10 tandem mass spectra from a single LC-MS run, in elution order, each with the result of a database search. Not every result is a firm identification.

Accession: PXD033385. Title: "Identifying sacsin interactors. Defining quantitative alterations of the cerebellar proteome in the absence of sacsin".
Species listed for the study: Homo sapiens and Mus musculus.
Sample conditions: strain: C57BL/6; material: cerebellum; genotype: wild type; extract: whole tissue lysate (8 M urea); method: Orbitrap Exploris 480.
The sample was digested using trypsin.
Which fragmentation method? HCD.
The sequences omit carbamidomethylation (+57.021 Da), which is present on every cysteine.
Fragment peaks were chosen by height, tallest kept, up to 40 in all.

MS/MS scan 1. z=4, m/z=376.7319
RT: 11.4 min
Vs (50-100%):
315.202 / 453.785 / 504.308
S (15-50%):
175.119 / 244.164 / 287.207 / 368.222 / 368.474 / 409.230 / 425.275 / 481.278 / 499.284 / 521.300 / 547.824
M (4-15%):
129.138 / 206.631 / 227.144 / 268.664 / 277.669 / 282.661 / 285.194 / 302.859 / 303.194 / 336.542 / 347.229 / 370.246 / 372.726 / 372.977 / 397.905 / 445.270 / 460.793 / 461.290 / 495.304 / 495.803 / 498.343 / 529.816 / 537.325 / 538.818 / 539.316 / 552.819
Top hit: unassigned

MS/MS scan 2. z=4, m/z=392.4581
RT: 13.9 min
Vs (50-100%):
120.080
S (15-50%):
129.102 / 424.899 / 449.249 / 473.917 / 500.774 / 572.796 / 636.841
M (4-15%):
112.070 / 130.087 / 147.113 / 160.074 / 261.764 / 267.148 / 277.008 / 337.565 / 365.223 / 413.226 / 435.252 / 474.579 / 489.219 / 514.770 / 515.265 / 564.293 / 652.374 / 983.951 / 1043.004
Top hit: unassigned

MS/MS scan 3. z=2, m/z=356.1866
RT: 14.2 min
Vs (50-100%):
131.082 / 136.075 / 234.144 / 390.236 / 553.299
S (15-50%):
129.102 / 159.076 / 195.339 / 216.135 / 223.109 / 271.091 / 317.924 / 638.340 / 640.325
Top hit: ASYGVSK
Conf.: 85%
Ions assigned:
129.10 → y1-H2O
131.08 → a2
136.08 → immonium Y
159.08 → b2
216.14 → y2-H2O
234.14 → y2
390.24 → y4
553.30 → y5
640.33 → y6

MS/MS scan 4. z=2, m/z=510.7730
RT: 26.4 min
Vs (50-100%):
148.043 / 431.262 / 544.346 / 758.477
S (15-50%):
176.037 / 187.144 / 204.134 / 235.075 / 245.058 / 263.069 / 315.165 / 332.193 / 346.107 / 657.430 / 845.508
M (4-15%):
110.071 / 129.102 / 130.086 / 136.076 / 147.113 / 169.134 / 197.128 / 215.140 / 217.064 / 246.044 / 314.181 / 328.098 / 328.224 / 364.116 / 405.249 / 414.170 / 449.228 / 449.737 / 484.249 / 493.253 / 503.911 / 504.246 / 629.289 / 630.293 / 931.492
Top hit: unidentified

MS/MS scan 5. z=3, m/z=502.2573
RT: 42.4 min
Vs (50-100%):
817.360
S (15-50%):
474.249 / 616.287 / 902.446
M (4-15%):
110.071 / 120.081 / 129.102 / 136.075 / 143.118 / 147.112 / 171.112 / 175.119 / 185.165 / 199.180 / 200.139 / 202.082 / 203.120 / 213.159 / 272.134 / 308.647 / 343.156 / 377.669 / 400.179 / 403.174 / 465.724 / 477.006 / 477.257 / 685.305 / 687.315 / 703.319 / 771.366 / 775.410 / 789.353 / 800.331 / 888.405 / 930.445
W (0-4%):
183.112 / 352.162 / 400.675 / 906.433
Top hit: no reliable match

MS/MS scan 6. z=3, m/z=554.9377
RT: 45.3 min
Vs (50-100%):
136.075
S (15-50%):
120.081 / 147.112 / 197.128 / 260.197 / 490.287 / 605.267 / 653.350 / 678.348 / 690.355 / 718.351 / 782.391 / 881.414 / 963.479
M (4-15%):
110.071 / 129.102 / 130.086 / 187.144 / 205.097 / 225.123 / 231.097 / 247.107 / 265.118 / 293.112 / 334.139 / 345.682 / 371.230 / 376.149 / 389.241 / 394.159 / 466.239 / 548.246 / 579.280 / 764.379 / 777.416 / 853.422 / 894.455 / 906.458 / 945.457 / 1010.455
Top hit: ECGKFFMDSSTLIK
Conf.: 35%
Ions assigned:
120.08 → immonium F
129.10 → y1-H2O
130.09 → y1-NH3
147.11 → y1
187.14 → y3++
260.20 → y2
678.35 → y12-H2O++
894.46 → y8

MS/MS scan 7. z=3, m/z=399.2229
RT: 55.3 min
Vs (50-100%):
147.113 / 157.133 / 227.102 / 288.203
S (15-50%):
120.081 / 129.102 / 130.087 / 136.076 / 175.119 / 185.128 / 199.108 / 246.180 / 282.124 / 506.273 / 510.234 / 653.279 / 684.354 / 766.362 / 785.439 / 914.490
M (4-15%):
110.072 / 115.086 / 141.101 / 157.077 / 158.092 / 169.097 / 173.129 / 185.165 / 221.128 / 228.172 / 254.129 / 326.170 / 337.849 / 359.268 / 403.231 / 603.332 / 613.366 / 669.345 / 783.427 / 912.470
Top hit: no confident match

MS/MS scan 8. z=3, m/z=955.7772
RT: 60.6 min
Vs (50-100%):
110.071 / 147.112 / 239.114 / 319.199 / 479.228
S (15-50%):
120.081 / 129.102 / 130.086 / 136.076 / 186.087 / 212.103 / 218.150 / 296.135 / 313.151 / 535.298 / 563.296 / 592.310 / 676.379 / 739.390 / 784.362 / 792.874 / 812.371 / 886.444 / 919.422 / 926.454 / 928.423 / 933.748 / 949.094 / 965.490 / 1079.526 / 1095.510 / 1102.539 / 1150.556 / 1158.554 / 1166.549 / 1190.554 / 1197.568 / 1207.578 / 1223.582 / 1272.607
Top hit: unassigned

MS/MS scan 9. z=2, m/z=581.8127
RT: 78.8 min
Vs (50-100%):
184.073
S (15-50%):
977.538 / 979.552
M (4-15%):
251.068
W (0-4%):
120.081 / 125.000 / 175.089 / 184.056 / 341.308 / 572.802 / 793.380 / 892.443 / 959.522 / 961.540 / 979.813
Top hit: not identified

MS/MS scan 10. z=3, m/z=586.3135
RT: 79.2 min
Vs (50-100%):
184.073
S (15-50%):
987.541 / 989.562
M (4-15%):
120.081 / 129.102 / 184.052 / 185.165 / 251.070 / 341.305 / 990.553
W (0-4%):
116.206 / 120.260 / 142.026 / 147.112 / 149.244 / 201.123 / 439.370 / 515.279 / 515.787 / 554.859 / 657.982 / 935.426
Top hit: no peptide assigned